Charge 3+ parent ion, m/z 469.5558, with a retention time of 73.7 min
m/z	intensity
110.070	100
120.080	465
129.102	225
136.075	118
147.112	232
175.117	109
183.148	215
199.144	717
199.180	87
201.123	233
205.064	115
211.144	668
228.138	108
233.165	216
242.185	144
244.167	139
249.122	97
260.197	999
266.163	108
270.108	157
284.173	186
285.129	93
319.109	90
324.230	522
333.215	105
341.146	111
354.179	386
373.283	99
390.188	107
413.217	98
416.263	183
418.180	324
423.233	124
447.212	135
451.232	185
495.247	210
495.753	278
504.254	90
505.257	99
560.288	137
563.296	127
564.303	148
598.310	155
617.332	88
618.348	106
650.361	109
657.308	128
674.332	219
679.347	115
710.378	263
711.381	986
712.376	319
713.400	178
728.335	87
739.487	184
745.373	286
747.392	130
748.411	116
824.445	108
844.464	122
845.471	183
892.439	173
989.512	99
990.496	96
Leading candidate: M(ox)GNVPFANEFHK - firm, 98%
Modified residues: oxidation on M1
Calculated monoisotopic mass: 1405.6449 Da
Backbone bonds with an ion: 9 of 11
Fragment matches: 110.070 imm(H), 120.080 imm(F), 129.102 y1-H2O, 147.112 y1, 205.064 b2, 266.163 y2-H2O, 284.173 y2, 319.109 b3, 354.179 b4-CH4SO, 418.180 b4, 451.232 b5-CH4SO, 495.247 y8++, 560.288 y4, 657.308 y5-NH3, 674.332 y5, 728.335 y6-NH3, 745.373 y6, 892.439 y7

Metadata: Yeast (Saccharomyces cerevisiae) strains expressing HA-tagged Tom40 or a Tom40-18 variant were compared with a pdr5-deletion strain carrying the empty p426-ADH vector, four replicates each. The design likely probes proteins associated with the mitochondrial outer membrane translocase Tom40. Sample conditions: organism: Saccharomyces cerevisiae. Protease used: trypsin. Fragment ions were generated by HCD.